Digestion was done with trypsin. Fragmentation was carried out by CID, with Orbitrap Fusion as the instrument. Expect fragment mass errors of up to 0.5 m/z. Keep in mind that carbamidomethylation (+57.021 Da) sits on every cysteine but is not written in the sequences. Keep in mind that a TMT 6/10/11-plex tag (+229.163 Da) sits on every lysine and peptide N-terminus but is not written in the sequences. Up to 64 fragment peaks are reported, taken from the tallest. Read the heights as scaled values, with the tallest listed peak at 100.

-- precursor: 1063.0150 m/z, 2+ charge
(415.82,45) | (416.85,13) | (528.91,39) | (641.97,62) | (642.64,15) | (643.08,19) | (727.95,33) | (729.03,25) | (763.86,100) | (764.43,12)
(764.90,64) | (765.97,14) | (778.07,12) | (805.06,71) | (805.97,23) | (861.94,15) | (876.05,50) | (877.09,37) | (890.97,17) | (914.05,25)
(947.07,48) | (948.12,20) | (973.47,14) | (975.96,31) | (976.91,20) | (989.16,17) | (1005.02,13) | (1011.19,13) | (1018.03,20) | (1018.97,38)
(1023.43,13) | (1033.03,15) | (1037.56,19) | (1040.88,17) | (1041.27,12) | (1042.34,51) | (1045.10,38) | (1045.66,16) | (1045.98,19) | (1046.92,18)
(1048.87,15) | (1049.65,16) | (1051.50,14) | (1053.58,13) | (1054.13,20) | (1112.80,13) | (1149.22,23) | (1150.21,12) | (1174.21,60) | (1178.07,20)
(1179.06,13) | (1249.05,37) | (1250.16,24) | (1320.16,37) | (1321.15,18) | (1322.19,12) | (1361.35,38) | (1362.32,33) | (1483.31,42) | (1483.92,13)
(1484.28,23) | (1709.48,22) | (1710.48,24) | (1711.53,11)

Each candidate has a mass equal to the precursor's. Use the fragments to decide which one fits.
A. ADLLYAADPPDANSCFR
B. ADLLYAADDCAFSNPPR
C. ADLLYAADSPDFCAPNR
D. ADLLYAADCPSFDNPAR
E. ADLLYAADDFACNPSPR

The peptide is ADLLYAADSPDFCAPNR (C). The counts of b and y ions that match are 11 for A, 12 for B, 15 for C, 12 for D and 12 for E.

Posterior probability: 98%
Matched peaks: b2 (415.82), b2 iso1 (416.85), b3 (528.91), b4 (641.97), y6 (763.86), b5 (805.06), b5 iso1 (805.97), y7-NH3 (861.94), b6 (876.05), b7 (947.07), b7 iso1 (948.12), y8 (975.96), y8 iso1 (976.91), prec-H2O²⁺ (1053.58), b9 (1149.22), b9 iso1 (1150.21), y10 (1178.07), y10 iso1 (1179.06), y11 (1249.05), y11 iso1 (1250.16), y12 (1320.16), y12 iso1 (1321.15), b11 (1361.35), b11 iso1 (1362.32), y13 (1483.31), y15 (1709.48), y15 iso1 (1710.48)